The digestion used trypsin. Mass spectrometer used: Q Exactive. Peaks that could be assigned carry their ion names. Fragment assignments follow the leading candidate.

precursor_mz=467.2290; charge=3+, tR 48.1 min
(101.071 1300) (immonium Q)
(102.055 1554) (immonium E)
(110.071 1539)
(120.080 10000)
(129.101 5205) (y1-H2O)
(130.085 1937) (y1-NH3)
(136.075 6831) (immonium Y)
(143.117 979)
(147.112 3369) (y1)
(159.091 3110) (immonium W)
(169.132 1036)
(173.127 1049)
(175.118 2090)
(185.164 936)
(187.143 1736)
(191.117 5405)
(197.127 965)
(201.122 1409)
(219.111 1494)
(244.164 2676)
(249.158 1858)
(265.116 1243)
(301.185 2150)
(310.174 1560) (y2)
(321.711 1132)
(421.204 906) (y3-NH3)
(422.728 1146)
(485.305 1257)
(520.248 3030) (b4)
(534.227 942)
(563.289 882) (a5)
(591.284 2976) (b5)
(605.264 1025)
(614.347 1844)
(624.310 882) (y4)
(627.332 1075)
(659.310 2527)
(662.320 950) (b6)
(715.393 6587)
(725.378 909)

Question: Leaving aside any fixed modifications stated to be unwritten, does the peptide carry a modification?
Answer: No modifications to list.

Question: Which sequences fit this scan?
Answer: ARYEAANWQYK (prob. 99%)

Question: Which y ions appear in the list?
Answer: y1, y2 and y4.